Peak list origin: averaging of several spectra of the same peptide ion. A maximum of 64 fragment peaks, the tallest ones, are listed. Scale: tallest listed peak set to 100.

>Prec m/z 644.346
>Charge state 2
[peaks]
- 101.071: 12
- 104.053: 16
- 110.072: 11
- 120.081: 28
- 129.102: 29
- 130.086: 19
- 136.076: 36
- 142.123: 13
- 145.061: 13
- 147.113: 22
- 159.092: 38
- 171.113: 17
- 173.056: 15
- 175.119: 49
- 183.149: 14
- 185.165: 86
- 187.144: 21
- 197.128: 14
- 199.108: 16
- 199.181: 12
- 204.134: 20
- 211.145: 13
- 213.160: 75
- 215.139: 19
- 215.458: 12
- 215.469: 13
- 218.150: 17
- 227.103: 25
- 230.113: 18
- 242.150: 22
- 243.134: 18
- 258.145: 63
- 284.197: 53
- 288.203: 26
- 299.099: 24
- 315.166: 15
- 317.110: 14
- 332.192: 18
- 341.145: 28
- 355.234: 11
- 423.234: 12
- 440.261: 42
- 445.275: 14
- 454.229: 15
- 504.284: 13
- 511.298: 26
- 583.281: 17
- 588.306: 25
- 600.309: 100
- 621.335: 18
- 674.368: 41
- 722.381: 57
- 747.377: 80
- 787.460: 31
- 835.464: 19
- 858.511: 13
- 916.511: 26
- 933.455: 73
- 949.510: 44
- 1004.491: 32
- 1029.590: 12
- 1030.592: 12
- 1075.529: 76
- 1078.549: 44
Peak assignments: [(101.071, "imm Q"), (120.081, "imm F"), (159.092, "imm W"), (175.119, "y1"), (185.165, "a2"), (213.160, "b2"), (242.150, "internal-VAA"), (284.197, "b3"), (355.234, "b4"), (583.281, "y5-NH3"), (600.309, "y5"), (747.377, "y6"), (933.455, "y7"), (1004.491, "y8"), (1075.529, "y9")]
ID: IVAAWFPAQER - 0.99
Matched intensity: 41% | Protein: Probable galactarate/D-glucarate transporter GudP (gudP, Q46916) | Position in protein: 138-148 | Species: Escherichia coli

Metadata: Origin (species): Escherichia coli. Fragmentation method: HCD.